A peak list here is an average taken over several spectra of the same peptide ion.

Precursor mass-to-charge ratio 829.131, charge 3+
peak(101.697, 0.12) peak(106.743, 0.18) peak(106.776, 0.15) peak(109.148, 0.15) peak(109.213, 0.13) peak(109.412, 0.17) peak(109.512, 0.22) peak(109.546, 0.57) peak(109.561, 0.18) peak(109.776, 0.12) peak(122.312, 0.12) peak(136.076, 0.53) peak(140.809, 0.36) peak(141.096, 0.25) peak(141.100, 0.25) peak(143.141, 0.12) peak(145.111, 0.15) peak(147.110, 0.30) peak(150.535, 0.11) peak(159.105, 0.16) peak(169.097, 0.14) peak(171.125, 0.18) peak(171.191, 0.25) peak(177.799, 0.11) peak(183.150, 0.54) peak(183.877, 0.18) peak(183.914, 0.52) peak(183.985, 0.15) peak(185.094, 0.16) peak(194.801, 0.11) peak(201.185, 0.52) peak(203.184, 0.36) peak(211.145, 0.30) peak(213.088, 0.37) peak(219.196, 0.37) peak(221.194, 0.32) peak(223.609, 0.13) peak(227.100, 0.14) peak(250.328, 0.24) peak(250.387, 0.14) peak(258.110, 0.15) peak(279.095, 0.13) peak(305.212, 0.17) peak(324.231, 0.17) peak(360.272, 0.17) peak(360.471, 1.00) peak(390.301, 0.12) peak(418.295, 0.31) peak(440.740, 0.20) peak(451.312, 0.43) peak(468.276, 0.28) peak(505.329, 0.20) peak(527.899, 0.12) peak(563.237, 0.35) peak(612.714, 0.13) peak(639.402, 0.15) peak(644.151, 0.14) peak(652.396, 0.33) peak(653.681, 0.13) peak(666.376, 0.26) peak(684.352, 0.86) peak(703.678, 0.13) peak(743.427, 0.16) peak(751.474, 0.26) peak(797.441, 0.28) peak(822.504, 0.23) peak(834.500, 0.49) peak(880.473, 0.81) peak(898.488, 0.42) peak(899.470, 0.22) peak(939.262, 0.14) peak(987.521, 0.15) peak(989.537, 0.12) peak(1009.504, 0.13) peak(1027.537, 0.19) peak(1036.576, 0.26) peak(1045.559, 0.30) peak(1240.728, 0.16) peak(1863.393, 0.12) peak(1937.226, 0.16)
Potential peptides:
1. [+304.2054]-YSEITFPILAPDPATNK[+304.2054]: highly likely
Chemical formula: C101[13C]14H181N25[15N]2O33 | Calculated monoisotopic mass: 2484.3726 Da | Explained intensity: 24% | Bonds covered: 7 of 16 | Protein's organism: Arabidopsis thaliana | Residues whose order the peaks leave open: S2-E3, P7-D12, P13-N16
Explained peaks:
- 451.31: y1
- 834.50: y5
- 468.28: b1
- 684.35: b3
- 797.44: b4
- 898.49: b5
- 1045.56: b6
- 880.47: b5-H2O
- 1027.54: b6-H2O
- 324.23: int(PIL)
- 136.08: Y immonium
- 305.21: intact tag

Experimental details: Sampled organism(s): Arabidopsis thaliana. Fragmentation mode: HCD.